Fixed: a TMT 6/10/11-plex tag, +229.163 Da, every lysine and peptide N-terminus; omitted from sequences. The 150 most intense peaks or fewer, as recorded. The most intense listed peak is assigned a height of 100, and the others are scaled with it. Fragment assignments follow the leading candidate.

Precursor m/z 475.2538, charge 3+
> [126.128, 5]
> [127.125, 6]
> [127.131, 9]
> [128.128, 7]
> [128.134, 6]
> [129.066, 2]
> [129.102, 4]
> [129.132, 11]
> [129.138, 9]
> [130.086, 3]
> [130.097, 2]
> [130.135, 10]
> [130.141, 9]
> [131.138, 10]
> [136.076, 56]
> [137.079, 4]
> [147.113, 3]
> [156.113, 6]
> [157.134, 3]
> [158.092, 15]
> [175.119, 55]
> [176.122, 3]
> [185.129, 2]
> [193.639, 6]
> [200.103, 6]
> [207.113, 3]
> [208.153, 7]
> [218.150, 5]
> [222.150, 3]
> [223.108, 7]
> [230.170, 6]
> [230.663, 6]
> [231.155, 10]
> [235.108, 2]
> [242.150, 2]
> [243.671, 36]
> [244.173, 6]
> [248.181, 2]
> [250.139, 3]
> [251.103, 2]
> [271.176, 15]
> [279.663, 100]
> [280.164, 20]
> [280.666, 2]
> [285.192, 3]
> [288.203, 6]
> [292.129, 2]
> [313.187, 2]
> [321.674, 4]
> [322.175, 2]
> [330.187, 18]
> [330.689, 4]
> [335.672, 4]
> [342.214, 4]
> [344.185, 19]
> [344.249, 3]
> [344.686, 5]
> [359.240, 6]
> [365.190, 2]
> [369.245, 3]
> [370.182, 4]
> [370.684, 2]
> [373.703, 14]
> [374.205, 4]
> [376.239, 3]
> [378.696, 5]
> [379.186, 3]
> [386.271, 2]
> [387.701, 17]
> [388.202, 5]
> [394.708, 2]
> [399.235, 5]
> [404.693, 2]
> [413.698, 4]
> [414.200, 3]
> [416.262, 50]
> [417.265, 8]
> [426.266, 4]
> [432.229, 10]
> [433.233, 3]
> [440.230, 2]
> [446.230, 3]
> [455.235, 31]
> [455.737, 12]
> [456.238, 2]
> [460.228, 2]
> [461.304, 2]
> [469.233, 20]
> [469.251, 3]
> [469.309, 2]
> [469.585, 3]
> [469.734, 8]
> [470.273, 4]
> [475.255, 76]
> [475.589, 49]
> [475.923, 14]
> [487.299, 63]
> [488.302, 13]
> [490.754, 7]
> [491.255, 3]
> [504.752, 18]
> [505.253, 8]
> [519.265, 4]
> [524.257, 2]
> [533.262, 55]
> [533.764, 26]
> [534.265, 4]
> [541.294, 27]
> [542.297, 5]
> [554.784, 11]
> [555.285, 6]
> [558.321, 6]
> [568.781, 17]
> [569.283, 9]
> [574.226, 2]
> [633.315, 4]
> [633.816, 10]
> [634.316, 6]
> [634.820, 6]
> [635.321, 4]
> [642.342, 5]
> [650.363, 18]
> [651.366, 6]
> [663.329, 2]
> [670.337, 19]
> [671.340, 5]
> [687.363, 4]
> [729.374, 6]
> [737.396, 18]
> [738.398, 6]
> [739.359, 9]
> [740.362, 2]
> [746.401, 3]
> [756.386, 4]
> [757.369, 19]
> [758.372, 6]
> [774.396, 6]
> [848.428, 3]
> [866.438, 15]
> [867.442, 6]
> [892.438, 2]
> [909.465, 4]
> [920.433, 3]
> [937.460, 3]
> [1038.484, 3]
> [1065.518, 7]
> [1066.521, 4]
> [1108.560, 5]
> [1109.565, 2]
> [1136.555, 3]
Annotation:
y1	175.119
y2	288.203
y3	359.240
y4	416.262
y5	487.299
y6	650.363
y7	737.396
y8	866.438
y10	1038.484
b1	386.271
b1++	193.639
b2++	222.150
b3	558.321
b3++	279.663
b4	687.363
b4++	344.185
b5	774.396
b5++	387.701
b6	937.460
b6++	469.233
b7++	504.752
b8	1065.518
b8++	533.262
b9	1136.555
b9++	568.781
y1-NH3	158.092
y2-NH3	271.176
y3-NH3	342.214
y4-NH3	399.235
y5-NH3	470.273
y8-H2O	848.428
b2-NH3	426.266
b3-NH3	541.294
b4-NH3	670.337
b4-NH3++	335.672
b5-H2O	756.386
b5-NH3	757.369
b5-H2O++	378.696
b5-NH3++	379.186
b6-NH3	920.433
b6-H2O++	460.228
b8-H2O++	524.257
a5	746.401
a6	909.465
a9	1108.560
precursor-H2O+++	469.251
precursor+++	475.255
AG internal	129.066
AL-CO internal	157.134
AL internal	185.129
AGA internal	200.103
YA-CO internal	207.113
SY-CO internal	223.108
YA internal	235.108
GAL internal	242.150
SY internal	251.103
YAG internal	292.129
AGAL internal	313.187
immonium Y	136.076
whole tag	230.170
reporter	126.128
reporter	127.125
reporter	127.131
reporter	128.128
reporter	128.134
reporter	129.132
reporter	129.138
reporter	130.135
reporter	130.141
reporter	131.138
immonium Y isotope	137.079
y1 isotope	176.122
b3++ isotope	280.164
b3++ 2nd isotope	280.666
b4++ isotope	344.686
b5++ isotope	388.202
y4 isotope	417.265
precursor-H2O+++ isotope	469.585
precursor+++ isotope	475.589
precursor+++ 2nd isotope	475.923
y5 isotope	488.302
b7++ isotope	505.253
b8++ isotope	533.764
b8++ 2nd isotope	534.265
b3-NH3 isotope	542.297
b9++ isotope	569.283
y6 isotope	651.366
b4-NH3 isotope	671.340
y7 isotope	738.398
b5-NH3 isotope	758.372
y8 isotope	867.442
b8 isotope	1066.521
a9 isotope	1109.565
Match: RGDESYAGALR
Posterior probability: 99%
Mods: only the fixed ones; Chemical formula: C57[13C]4H99N18[15N]O20; Intensity explained: 77%; Bond coverage: 10 of 10; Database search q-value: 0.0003; Residues the ladder does not order: none

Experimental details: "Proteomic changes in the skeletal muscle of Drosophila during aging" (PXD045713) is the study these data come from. Organism of origin: Drosophila melanogaster. The sample: run type: fraction series; strain: w1118; material: thorax (skeletal muscle), male; mixed conditions: age 1 week and 8 weeks; fraction: 4. Protease for the digest: trypsin. Setup: Orbitrap Fusion, HCD.